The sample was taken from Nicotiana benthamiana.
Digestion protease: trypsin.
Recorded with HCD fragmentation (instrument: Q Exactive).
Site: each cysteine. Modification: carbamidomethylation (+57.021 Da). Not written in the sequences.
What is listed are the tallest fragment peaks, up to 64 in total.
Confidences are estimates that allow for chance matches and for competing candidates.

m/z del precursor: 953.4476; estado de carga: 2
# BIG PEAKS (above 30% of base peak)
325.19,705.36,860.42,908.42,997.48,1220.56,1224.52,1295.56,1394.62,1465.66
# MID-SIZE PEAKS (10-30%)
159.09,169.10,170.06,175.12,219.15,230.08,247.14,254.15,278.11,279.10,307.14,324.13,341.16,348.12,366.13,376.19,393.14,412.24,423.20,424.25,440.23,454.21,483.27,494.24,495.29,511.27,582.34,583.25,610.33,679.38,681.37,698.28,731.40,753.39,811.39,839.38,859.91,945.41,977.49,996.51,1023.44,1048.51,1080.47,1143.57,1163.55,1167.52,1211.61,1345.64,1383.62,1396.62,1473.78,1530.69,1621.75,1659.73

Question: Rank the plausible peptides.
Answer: FVEFYGDGMEGLSLADR [high]

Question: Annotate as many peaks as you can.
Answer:
- y1, 175.12
- y7, 731.40
- y10, 1048.51
- y12, 1220.56
- y13, 1383.62
- y14, 1530.69
- y15, 1659.73
- b2, 247.14
- b3, 376.19
- a2, 219.15